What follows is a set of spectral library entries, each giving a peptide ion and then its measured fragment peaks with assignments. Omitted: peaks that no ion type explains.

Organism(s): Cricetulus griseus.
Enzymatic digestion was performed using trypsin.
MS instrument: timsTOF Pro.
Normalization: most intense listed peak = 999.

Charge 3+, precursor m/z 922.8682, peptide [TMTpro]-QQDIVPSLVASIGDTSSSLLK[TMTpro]
Mz = 888.510, I = 999, id = b5
Mz = 789.441, I = 248, id = b4
Mz = 564.403, I = 217, id = y2
Mz = 451.320, I = 169, id = y1
Mz = 676.358, I = 140, id = b3
Mz = 1284.748, I = 137, id = b9
Mz = 938.579, I = 126, id = y6
Mz = 764.519, I = 115, id = y4
Mz = 1167.666, I = 107, id = y20++
Mz = 851.551, I = 107, id = y5
Mz = 1211.675, I = 107, id = y9
Mz = 677.486, I = 87, id = y3
Mz = 1355.774, I = 61, id = b10
Mz = 1185.673, I = 50, id = b8
Mz = 397.245, I = 46, id = int(IVPS)
Mz = 468.282, I = 37, id = int(PSLVA)
Mz = 1154.657, I = 33, id = y8
Mz = 1442.808, I = 31, id = b11
Mz = 298.177, I = 30, id = int(PSL)
Mz = 1829.000, I = 28, id = b15
Mz = 860.513, I = 28, id = a5
Mz = 1072.596, I = 25, id = b7
Mz = 1039.634, I = 24, id = y7
Mz = 401.238, I = 24, id = int(SSLL)
Mz = 555.316, I = 21, id = int(PSLVAS)
Mz = 189.086, I = 20, id = int(TS)
Mz = 1898.015, I = 17, id = b16-H2O
Mz = 161.092, I = 17, id = int(TS-CO)
Mz = 1054.588, I = 16, id = b7-H2O
How sure: 0.99

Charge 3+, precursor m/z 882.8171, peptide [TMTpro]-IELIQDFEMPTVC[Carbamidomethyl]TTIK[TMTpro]
Mz = 773.508, I = 999, id = b4
Mz = 120.082, I = 756, id = immonium F
Mz = 660.423, I = 736, id = b3
Mz = 1016.594, I = 709, id = b6
Mz = 451.318, I = 602, id = y1
Mz = 926.529, I = 601, id = y5
Mz = 1223.696, I = 497, id = y8
Mz = 1292.701, I = 488, id = b8
Mz = 665.448, I = 358, id = y3
Mz = 766.499, I = 354, id = y4
Mz = 564.402, I = 295, id = y2
Mz = 901.568, I = 283, id = b5
Mz = 1354.728, I = 259, id = y9
Mz = 547.338, I = 182, id = b2
Mz = 1025.601, I = 104, id = y6
How sure: 0.99